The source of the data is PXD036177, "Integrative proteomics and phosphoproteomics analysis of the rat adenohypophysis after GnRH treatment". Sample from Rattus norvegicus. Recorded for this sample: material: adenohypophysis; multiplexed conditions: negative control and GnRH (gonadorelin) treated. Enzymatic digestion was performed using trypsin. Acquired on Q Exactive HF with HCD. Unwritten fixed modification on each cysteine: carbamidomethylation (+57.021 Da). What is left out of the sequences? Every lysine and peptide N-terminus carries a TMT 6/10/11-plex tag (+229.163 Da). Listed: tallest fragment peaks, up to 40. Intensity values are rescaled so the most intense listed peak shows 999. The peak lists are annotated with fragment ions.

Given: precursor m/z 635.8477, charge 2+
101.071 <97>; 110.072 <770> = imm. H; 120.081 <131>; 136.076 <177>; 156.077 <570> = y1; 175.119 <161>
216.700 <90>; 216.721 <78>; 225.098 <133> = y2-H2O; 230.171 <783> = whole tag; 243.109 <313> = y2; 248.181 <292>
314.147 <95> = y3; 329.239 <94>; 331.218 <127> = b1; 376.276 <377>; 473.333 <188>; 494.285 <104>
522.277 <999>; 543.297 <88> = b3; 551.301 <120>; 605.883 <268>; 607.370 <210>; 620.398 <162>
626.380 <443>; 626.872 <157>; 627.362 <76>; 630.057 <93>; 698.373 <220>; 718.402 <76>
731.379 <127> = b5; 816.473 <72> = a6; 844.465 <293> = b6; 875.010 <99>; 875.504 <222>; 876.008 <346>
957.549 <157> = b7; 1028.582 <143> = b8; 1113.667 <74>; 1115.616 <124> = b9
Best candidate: TPDTSLLASH
Chance of being right: 99%
PTMs: only the fixed ones; Elemental formula: C52[13C]4H92N13[15N]O19; Matched intensity: 41%; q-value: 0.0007; Species: Rattus norvegicus; Order taken from the database: P2-D3, T4-S5